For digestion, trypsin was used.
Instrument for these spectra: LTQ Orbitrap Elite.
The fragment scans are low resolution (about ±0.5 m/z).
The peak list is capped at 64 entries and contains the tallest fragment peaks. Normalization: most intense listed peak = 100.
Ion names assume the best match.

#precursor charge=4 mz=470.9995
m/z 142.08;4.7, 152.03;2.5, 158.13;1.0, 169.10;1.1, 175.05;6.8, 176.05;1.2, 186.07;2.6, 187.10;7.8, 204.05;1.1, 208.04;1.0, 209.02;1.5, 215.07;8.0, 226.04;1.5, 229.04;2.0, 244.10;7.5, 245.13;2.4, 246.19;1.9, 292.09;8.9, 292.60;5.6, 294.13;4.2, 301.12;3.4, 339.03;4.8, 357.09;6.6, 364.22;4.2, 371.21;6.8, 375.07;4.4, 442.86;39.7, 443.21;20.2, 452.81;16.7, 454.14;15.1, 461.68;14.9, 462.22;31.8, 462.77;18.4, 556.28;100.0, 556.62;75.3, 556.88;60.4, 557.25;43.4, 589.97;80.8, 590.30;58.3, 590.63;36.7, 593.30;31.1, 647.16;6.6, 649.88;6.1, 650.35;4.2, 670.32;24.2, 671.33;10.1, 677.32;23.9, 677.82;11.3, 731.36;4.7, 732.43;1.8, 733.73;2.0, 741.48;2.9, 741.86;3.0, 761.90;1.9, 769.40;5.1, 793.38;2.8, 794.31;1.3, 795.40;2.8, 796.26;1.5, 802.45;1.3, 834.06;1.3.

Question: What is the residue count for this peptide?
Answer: 18 residues.

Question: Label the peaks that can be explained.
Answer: 375.07 (y3 +NNK), 292.09 (y5(2+) +HA), 670.32 (y6 +S), 769.40 (y7 +V), 677.32 (y13(2+)), 741.48 (y14(2+) +K), 589.97 (y17(3+) +TGK), 215.07 (b2 +IT), 442.86 (b9(2+)), 556.88 (b11(2+) +NN), 649.88 (b13(2+) +VS), 357.09 (y3-H2O), 187.10 (a2), 671.33 (y6+i)

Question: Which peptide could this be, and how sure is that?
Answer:
* ITGKKPMAGNNVSHANNK: almost certain

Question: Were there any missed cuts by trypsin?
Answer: Total missed: 1 (after K4).

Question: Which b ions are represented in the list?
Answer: b2, b9, b11 and b13.